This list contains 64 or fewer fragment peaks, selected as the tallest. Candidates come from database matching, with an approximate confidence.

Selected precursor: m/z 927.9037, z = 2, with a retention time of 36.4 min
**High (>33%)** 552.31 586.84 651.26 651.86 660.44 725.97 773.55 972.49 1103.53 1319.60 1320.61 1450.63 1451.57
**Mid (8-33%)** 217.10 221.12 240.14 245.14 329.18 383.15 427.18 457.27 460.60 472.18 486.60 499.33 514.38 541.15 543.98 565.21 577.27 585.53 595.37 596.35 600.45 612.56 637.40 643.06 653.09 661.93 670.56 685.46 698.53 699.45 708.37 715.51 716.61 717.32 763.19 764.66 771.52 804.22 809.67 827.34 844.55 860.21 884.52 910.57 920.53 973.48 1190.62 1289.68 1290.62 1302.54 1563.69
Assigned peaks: [(221.12, "y2 +AM"), (329.18, "b3 +KEA"), (457.27, "b4 +Q"), (715.51, "b7 +SGN"), (972.49, "b9 +EQ"), (1103.53, "b10 +M"), (552.31, "b10²⁺"), (1190.62, "b11 +S"), (1319.60, "b12 +E"), (660.44, "b12²⁺"), (1450.63, "b13 +M"), (725.97, "b13²⁺"), (1563.69, "b14 +L"), (240.14, "b2-H2O"), (827.34, "b8-NH3"), (1302.54, "b12-NH3"), (844.55, "b8 or b16-H2O²⁺"), (973.48, "b9 isotope"), (1320.61, "b12 isotope"), (1451.57, "b13 isotope")]
Rank 1: KEAQSGNEQMSEMLAAM (prob. 0.99)
Formula: C73H123N21O29S3
Calculated mass: 1853.7958 Da
Precursor mass error: -1.6 ppm
Explained intensity: 40%
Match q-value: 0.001
Measured neutral mass: 1853.793 Da
Peptide ends: one end was not made by the enzyme

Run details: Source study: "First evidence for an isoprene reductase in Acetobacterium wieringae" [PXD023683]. Conditions of this sample: organism: enrichment culture (Acetobacterium wieringae and Comamonas sp.); material: cells; medium: H2/bicarbonate minimal medium; treatment: no isoprene; time: 10 days. The protease used was trypsin. Tandem mass spectra were obtained on Orbitrap Fusion Lumos by means of HCD fragmentation. Fragment m/z values are accurate only to about 0.5.